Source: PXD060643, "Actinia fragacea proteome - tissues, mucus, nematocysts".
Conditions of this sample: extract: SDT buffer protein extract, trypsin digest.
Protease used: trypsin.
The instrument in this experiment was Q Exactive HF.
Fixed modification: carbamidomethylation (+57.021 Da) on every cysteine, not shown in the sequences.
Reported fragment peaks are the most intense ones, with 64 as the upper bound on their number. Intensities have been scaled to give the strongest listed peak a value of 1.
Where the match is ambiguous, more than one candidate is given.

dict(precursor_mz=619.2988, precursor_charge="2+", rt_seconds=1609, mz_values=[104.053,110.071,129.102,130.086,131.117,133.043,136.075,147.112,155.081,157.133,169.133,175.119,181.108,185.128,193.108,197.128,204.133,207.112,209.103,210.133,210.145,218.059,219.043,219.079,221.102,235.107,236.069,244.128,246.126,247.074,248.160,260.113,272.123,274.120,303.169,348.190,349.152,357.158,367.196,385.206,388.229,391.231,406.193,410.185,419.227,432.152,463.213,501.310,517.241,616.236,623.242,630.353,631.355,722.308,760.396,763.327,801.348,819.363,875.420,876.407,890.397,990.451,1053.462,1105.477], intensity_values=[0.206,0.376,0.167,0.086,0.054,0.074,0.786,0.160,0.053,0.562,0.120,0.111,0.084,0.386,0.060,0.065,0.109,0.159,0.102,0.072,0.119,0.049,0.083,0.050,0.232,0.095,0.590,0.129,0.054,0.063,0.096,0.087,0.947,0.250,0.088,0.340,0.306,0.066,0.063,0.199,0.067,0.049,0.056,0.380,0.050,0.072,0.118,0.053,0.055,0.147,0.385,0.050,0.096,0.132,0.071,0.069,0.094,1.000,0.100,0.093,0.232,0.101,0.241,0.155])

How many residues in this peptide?
12 residues long.

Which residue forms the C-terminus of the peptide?
Lysine, i.e. K.

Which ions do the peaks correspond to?
y1 +K at 147.112; y2 +G at 204.133; y4 +SD at 406.193; y5 +G at 463.213; y6 +C at 623.242; y7 +V at 722.308; y8 +P at 819.363; y8++ at 410.185; y9 +A at 890.397; y10 +Y at 1053.462; b2 +AI at 185.128; b3 +Y at 348.190; b4 +A at 419.227; y1-H2O at 129.102; y1-NH3 at 130.086; y8-H2O at 801.348; a2 at 157.133; a4 at 391.231; PV-CO internal at 169.133; PV internal at 197.128; YA-CO internal at 207.112; CG internal at 218.059; YA internal at 235.107; PVC internal at 357.158; PVCGSD internal at 616.236; imm(C(cam)) at 133.043; imm(Y) at 136.075

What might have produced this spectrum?
AIYAPVCGSDGK (99%)

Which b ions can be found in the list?
b2, b3 and b4.

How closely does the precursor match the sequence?
From the calculated m/z, 619.2977, an error of +1.8 ppm follows.

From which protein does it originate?
Neurogenic locus notch homolog protein 1-like isoform X1 (LOC116305499, A0A6P8IW82, Actinia tenebrosa), residues 1645 to 1656.

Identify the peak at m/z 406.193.
That's y4 at m/z 406.193, in other words the last 4 residues (SDGK), charge 1+.